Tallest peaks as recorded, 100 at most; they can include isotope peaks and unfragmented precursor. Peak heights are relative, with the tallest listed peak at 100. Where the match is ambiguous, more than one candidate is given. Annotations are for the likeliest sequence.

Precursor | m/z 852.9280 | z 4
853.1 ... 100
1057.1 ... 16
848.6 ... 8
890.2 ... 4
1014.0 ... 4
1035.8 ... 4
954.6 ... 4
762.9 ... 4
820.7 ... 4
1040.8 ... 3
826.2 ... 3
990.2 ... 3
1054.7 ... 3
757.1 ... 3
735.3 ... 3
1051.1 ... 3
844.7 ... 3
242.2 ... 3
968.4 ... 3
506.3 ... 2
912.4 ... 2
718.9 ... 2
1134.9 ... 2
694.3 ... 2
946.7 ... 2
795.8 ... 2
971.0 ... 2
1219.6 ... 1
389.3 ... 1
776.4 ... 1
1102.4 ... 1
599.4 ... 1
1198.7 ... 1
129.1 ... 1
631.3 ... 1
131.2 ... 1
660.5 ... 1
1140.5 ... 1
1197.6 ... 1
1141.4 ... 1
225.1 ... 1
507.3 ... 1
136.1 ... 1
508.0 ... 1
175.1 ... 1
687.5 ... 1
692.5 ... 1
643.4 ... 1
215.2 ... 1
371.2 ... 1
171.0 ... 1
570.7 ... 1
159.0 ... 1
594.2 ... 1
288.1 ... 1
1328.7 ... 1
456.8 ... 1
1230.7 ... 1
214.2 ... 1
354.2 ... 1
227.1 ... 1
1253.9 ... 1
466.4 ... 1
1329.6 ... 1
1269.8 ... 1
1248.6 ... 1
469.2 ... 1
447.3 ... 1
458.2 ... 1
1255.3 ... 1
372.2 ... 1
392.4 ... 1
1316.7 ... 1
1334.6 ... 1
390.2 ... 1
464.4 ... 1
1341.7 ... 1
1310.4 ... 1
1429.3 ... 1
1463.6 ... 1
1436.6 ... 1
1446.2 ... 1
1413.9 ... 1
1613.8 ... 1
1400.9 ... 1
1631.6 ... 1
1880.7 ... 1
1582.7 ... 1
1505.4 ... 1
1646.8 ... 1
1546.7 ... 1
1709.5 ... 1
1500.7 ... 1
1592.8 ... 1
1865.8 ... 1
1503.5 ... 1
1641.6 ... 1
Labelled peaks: 175.1 -> y1+, 288.1 -> y2+, 389.3 -> y3+, 718.9 -> y12++, 776.4 -> y13++, 826.2 -> y14++, 890.2 -> y15++, 946.7 -> y16++, 990.2 -> y17++, 660.5 -> y17+++, 1040.8 -> y18++, 694.3 -> y18+++, 1134.9 -> y20++, 757.1 -> y20+++, 1248.6 -> y22++, 968.4 -> y26+++, 131.2 -> b1+, 1198.7 -> b11+, 371.2 -> y3-H2O+, 848.6 -> precursor-H2O++++, 136.1 -> imm(Y), 390.2 -> y3+ M+1
Suggested sequence: [Carbamyl]-SYGRPPPDVEGMTSLKVDNLTYRTSPDTLR
Certainty: tentative, 50%
Lower-ranked matches: something else (tentative, 50%)
Precursor neutral mass: 3407.683 Da

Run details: Taxonomy: Mus musculus. Protease for the digest: trypsin. Acquisition details: instrument Orbitrap Fusion, fragmentation HCD. The fragment scans are low resolution (about ±0.5 m/z).